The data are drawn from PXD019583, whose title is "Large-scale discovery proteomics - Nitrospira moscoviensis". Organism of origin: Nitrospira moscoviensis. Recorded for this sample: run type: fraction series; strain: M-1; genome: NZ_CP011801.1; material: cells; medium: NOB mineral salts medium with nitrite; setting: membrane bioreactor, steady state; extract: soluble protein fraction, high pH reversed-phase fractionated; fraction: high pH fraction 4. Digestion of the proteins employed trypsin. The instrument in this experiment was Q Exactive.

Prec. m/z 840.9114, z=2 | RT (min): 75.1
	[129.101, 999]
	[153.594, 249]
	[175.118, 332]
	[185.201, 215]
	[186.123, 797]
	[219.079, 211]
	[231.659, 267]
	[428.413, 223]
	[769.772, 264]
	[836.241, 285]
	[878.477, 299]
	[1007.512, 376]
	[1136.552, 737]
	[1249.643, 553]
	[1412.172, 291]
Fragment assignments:
ion	m/z
GK internal	186.123
y9	1136.552
y10	1249.643
y8	1007.512
y1	175.118
y7	878.477
a2	219.079
Hits:
1) DMGKIEEAYQEVLR 0.90
Formula: C72H117N19O25S | Calculated mass: 1679.8189 Da | Mass error: -6.3 ppm | Share of listed intensity explained: 54% | Bonds covered: 5 of 13 | Protein's organism: Nitrospira moscoviensis